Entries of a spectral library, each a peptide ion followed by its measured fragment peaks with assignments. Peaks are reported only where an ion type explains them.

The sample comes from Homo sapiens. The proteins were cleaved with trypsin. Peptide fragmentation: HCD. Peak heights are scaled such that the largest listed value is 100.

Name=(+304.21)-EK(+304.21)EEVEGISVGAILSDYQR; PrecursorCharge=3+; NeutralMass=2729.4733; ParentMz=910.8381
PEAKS
#1 m_z = 136.0753 | i = 14.8 | ion = Y immonium
#2 m_z = 175.1188 | i = 46.0 | ion = y1
#3 m_z = 305.2162 | i = 50.7 | ion = cleaved tag
#4 m_z = 434.2592 | i = 11.7 | ion = b1
#5 m_z = 466.2406 | i = 100.0 | ion = y3
#6 m_z = 562.8256 | i = 53.1 | ion = b4++
#7 m_z = 612.3606 | i = 21.4 | ion = b5++
#8 m_z = 676.8792 | i = 38.0 | ion = b6++
#9 m_z = 705.3914 | i = 85.9 | ion = b7++
#10 m_z = 761.9386 | i = 24.8 | ion = b8++
#11 m_z = 762.4344 | i = 42.4 | ion = b8++ iso1
#12 m_z = 781.3824 | i = 36.0 | ion = y6
#13 m_z = 796.4511 | i = 23.5 | ion = b9-H2O++
#14 m_z = 796.9487 | i = 38.6 | ion = b9-H2O++ iso1
#15 m_z = 805.4495 | i = 23.4 | ion = b9++
#16 m_z = 883.4909 | i = 39.1 | ion = b11++
#17 m_z = 965.5042 | i = 16.9 | ion = y8
#18 m_z = 1022.5281 | i = 64.5 | ion = y9
#19 m_z = 1121.5922 | i = 21.1 | ion = y10
#20 m_z = 1122.5948 | i = 25.2 | ion = y10 iso1
#21 m_z = 1208.6277 | i = 70.6 | ion = y11
#22 m_z = 1378.7317 | i = 32.7 | ion = y13
#23 m_z = 1507.7794 | i = 20.9 | ion = y14
//
Probability correct: 0.90

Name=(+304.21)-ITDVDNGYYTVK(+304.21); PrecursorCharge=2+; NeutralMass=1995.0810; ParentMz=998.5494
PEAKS
#1 m_z = 136.0754 | i = 23.1 | ion = Y immonium
#2 m_z = 305.2143 | i = 49.0 | ion = cleaved tag
#3 m_z = 390.3037 | i = 38.3 | ion = a1
#4 m_z = 418.2982 | i = 64.1 | ion = b1
#5 m_z = 451.3201 | i = 100.0 | ion = y1
#6 m_z = 519.3466 | i = 17.8 | ion = b2
#7 m_z = 550.3874 | i = 35.7 | ion = y2
#8 m_z = 634.3723 | i = 99.1 | ion = b3
#9 m_z = 651.4345 | i = 49.8 | ion = y3
#10 m_z = 705.4506 | i = 5.7 | ion = a4
#11 m_z = 733.4400 | i = 25.7 | ion = b4
#12 m_z = 814.4972 | i = 36.2 | ion = y4
#13 m_z = 830.4599 | i = 3.6 | ion = b5-H2O
#14 m_z = 848.4685 | i = 54.3 | ion = b5
#15 m_z = 934.5099 | i = 4.9 | ion = a6
#16 m_z = 962.5087 | i = 25.6 | ion = b6
#17 m_z = 977.5627 | i = 11.4 | ion = y5
#18 m_z = 990.0382 | i = 6.1 | ion = precursor-NH3++
#19 m_z = 1019.5300 | i = 41.9 | ion = b7
#20 m_z = 1034.5813 | i = 13.7 | ion = y6
#21 m_z = 1148.6251 | i = 22.4 | ion = y7
#22 m_z = 1154.5955 | i = 18.9 | ion = a8
#23 m_z = 1165.5757 | i = 5.9 | ion = b8-NH3
#24 m_z = 1182.5936 | i = 35.6 | ion = b8
#25 m_z = 1263.6510 | i = 11.2 | ion = y8
#26 m_z = 1317.6661 | i = 5.9 | ion = a9
#27 m_z = 1345.6560 | i = 16.7 | ion = b9
#28 m_z = 1362.7201 | i = 9.4 | ion = y9
#29 m_z = 1418.7098 | i = 3.6 | ion = a10
#30 m_z = 1428.6932 | i = 11.3 | ion = b10-H2O
#31 m_z = 1446.7064 | i = 10.1 | ion = b10
#32 m_z = 1477.7484 | i = 6.9 | ion = y10
#33 m_z = 1527.7712 | i = 4.0 | ion = b11-H2O
#34 m_z = 1528.7833 | i = 4.2 | ion = b11-H2O iso1
#35 m_z = 1545.7738 | i = 6.0 | ion = b11
#36 m_z = 1578.7999 | i = 8.7 | ion = y11
//
Probability correct: 0.99

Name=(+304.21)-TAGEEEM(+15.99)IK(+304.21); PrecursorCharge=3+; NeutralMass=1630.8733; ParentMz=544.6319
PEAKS
#1 m_z = 187.0710 | i = 6.9 | ion = internal GE
#2 m_z = 231.0970 | i = 1.6 | ion = internal EE-CO
#3 m_z = 241.0814 | i = 11.0 | ion = internal EE-H2O
#4 m_z = 259.0743 | i = 7.6 | ion = internal EM(+15.99)-H2O
#5 m_z = 259.0922 | i = 9.4 | ion = internal EE
#6 m_z = 277.0849 | i = 8.1 | ion = internal EM(+15.99)
#7 m_z = 305.2152 | i = 8.0 | ion = cleaved tag
#8 m_z = 324.2250 | i = 6.9 | ion = y3-CH4SO++
#9 m_z = 356.2239 | i = 1.6 | ion = y3++
#10 m_z = 378.2690 | i = 1.5 | ion = a1
#11 m_z = 406.2633 | i = 16.0 | ion = b1
#12 m_z = 449.3054 | i = 2.2 | ion = a2
#13 m_z = 451.3209 | i = 100.0 | ion = y1
#14 m_z = 459.2904 | i = 3.0 | ion = b2-H2O
#15 m_z = 477.3004 | i = 24.9 | ion = b2
#16 m_z = 523.3002 | i = 6.3 | ion = precursor-CH4SO+++
#17 m_z = 534.3214 | i = 30.1 | ion = b3
#18 m_z = 546.3948 | i = 1.6 | ion = y2-H2O
#19 m_z = 564.4047 | i = 42.7 | ion = y2
#20 m_z = 635.3686 | i = 12.4 | ion = a4
#21 m_z = 647.4420 | i = 8.4 | ion = y3-CH4SO
#22 m_z = 663.3636 | i = 58.3 | ion = b4
#23 m_z = 711.4393 | i = 5.7 | ion = y3
#24 m_z = 764.4115 | i = 8.8 | ion = a5
#25 m_z = 774.3955 | i = 3.7 | ion = b5-H2O
#26 m_z = 776.4818 | i = 2.5 | ion = y4-CH4SO
#27 m_z = 792.4058 | i = 46.4 | ion = b5
#28 m_z = 893.4532 | i = 6.1 | ion = a6
#29 m_z = 903.4379 | i = 4.7 | ion = b6-H2O
#30 m_z = 921.4482 | i = 30.8 | ion = b6
#31 m_z = 1004.4851 | i = 4.1 | ion = b7-CH4SO
#32 m_z = 1068.4825 | i = 4.4 | ion = b7
//
Probability correct: 0.99

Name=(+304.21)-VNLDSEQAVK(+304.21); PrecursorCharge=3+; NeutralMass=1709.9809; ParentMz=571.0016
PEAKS
#1 m_z = 172.1082 | i = 4.8 | ion = internal QA-CO
#2 m_z = 185.0557 | i = 4.3 | ion = internal DS-H2O
#3 m_z = 189.0870 | i = 8.3 | ion = internal SE-CO
#4 m_z = 199.0712 | i = 10.8 | ion = internal SE-H2O
#5 m_z = 200.1028 | i = 5.2 | ion = internal QA
#6 m_z = 203.0662 | i = 3.7 | ion = internal DS
#7 m_z = 217.0818 | i = 15.8 | ion = internal SE
#8 m_z = 229.1182 | i = 5.4 | ion = internal LD
#9 m_z = 240.0978 | i = 12.8 | ion = internal EQ-H2O
#10 m_z = 258.1085 | i = 4.4 | ion = internal EQ
#11 m_z = 275.6978 | i = 3.1 | ion = y2++
#12 m_z = 305.2152 | i = 11.9 | ion = cleaved tag
#13 m_z = 327.1302 | i = 3.5 | ion = internal SEQ-H2O
#14 m_z = 345.1408 | i = 4.4 | ion = internal SEQ
#15 m_z = 376.2889 | i = 5.9 | ion = a1
#16 m_z = 404.2837 | i = 33.2 | ion = b1
#17 m_z = 451.3207 | i = 100.0 | ion = y1
#18 m_z = 490.3306 | i = 2.9 | ion = a2
#19 m_z = 518.3262 | i = 79.3 | ion = b2
#20 m_z = 550.3889 | i = 64.4 | ion = y2
#21 m_z = 603.4153 | i = 8.8 | ion = a3
#22 m_z = 621.4257 | i = 34.8 | ion = y3
#23 m_z = 631.4103 | i = 35.2 | ion = b3
#24 m_z = 732.4580 | i = 8.9 | ion = y4-NH3
#25 m_z = 746.4365 | i = 65.1 | ion = b4
#26 m_z = 749.4836 | i = 6.2 | ion = y4
#27 m_z = 805.4732 | i = 4.1 | ion = a5
#28 m_z = 815.4583 | i = 27.1 | ion = b5-H2O
#29 m_z = 833.4688 | i = 30.0 | ion = b5
#30 m_z = 934.5171 | i = 6.6 | ion = a6
#31 m_z = 944.5009 | i = 5.5 | ion = b6-H2O
#32 m_z = 945.4908 | i = 2.5 | ion = b6-NH3
#33 m_z = 962.5115 | i = 26.4 | ion = b6
#34 m_z = 1090.5740 | i = 2.8 | ion = b7
//
Probability correct: 0.99

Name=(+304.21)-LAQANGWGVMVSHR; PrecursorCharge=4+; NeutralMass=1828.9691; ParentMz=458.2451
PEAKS
#1 m_z = 110.0712 | i = 15.2 | ion = H immonium
#2 m_z = 157.0967 | i = 2.9 | ion = internal GV
#3 m_z = 158.0920 | i = 4.0 | ion = y1-NH3
#4 m_z = 159.0913 | i = 68.6 | ion = W immonium
#5 m_z = 175.1186 | i = 29.3 | ion = y1
#6 m_z = 200.1016 | i = 4.7 | ion = internal AQ
#7 m_z = 216.1128 | i = 5.3 | ion = internal GW-CO
#8 m_z = 225.0978 | i = 6.5 | ion = internal SH
#9 m_z = 244.1073 | i = 11.5 | ion = internal GW
#10 m_z = 295.1506 | i = 5.6 | ion = y2-NH3
#11 m_z = 301.1288 | i = 2.7 | ion = internal GWG
#12 m_z = 305.2148 | i = 22.1 | ion = cleaved tag
#13 m_z = 312.1774 | i = 7.9 | ion = y2
#14 m_z = 315.1623 | i = 3.5 | ion = y5++
#15 m_z = 343.1755 | i = 2.7 | ion = internal WGV
#16 m_z = 382.1824 | i = 7.4 | ion = y3-NH3
#17 m_z = 390.3043 | i = 21.8 | ion = a1
#18 m_z = 399.2093 | i = 35.8 | ion = y3
#19 m_z = 418.2992 | i = 100.0 | ion = b1
#20 m_z = 461.3413 | i = 3.8 | ion = a2
#21 m_z = 477.7332 | i = 8.2 | ion = y8-NH3++
#22 m_z = 481.2494 | i = 3.1 | ion = y4-NH3
#23 m_z = 489.3361 | i = 70.0 | ion = b2
#24 m_z = 498.2769 | i = 33.3 | ion = y4
#25 m_z = 514.7576 | i = 2.8 | ion = y9++
#26 m_z = 589.4002 | i = 3.3 | ion = a3
#27 m_z = 611.3045 | i = 2.8 | ion = y5-H2O
#28 m_z = 612.2906 | i = 5.6 | ion = y5-NH3
#29 m_z = 617.3942 | i = 21.4 | ion = b3
#30 m_z = 629.3166 | i = 69.3 | ion = y5
#31 m_z = 688.4293 | i = 3.5 | ion = b4
#32 m_z = 728.3846 | i = 19.4 | ion = y6
#33 m_z = 768.3788 | i = 4.9 | ion = y7-NH3
#34 m_z = 785.4061 | i = 70.1 | ion = y7
#35 m_z = 971.4850 | i = 7.1 | ion = y8
#36 m_z = 1028.5059 | i = 6.9 | ion = y9
//
Probability correct: 0.90

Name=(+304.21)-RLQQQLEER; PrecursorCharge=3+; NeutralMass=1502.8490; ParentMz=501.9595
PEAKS
#1 m_z = 112.0870 | i = 22.3 | ion = R-NH3 immonium
#2 m_z = 158.0923 | i = 24.9 | ion = y1-NH3
#3 m_z = 175.1189 | i = 100.0 | ion = y1
#4 m_z = 231.1615 | i = 6.9 | ion = b1++
#5 m_z = 287.1349 | i = 9.2 | ion = y2-NH3
#6 m_z = 304.1615 | i = 95.8 | ion = y2
#7 m_z = 305.2149 | i = 6.4 | ion = cleaved tag
#8 m_z = 433.2041 | i = 14.5 | ion = y3
#9 m_z = 479.7925 | i = 22.5 | ion = b5++
#10 m_z = 536.3341 | i = 10.6 | ion = b6++
#11 m_z = 536.8357 | i = 13.7 | ion = b6++ iso1
#12 m_z = 546.2877 | i = 17.1 | ion = y4
#13 m_z = 557.3751 | i = 19.6 | ion = b2-NH3
#14 m_z = 574.4014 | i = 6.0 | ion = b2
#15 m_z = 600.8575 | i = 16.1 | ion = b7++
#16 m_z = 657.3206 | i = 8.8 | ion = y5-NH3
#17 m_z = 685.4329 | i = 10.7 | ion = b3-NH3
#18 m_z = 785.3773 | i = 10.5 | ion = y6-NH3
#19 m_z = 802.4011 | i = 14.2 | ion = y6
#20 m_z = 913.4349 | i = 7.3 | ion = y7-NH3
#21 m_z = 930.4642 | i = 13.1 | ion = y7
#22 m_z = 931.4656 | i = 14.2 | ion = y7 iso1
#23 m_z = 1043.5476 | i = 19.7 | ion = y8
//
Probability correct: 0.99